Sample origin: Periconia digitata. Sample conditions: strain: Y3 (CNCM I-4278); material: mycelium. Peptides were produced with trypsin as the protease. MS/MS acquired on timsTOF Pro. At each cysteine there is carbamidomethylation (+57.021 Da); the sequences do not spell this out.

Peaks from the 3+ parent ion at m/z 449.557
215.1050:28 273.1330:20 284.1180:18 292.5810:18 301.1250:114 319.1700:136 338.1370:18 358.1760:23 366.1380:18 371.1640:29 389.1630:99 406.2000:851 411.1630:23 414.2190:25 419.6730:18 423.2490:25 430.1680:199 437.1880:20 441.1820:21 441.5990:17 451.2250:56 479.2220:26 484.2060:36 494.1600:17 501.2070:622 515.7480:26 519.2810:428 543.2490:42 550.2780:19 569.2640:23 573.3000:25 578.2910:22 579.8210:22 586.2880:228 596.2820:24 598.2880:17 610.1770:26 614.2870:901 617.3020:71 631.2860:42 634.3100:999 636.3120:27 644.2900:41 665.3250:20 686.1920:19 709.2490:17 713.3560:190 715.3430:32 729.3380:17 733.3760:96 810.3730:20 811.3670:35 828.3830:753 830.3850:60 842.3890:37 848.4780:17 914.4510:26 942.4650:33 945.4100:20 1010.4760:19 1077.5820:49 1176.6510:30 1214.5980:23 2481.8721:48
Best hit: YHEAIVDLSSGR
Confidence in the match: confident, 99%
Other contenders: -
Modified residues: none
Elemental formula: C58H91N17O20
Monoisotopic mass: 1345.6626 Da
Explained intensity: 77%
Backbone bonds with an ion: 8 of 11
Taxon: Periconia digitata
Residues the ladder does not order: Y1-H2, S10-R12
Labelled peaks: 319.1700 [y3] | 406.2000 [y4] | 519.2810 [y5] | 634.3100 [y6] | 733.3760 [y7] | 301.1250 [b2] | 430.1680 [b3] | 501.2070 [b4] | 614.2870 [b5] | 713.3560 [b6] | 828.3830 [b7] | 596.2820 [b5-H2O] | 810.3730 [b7-H2O] | 1010.4760 [b9-H2O] | 273.1330 [a2] | 451.2250 [internal HEAI]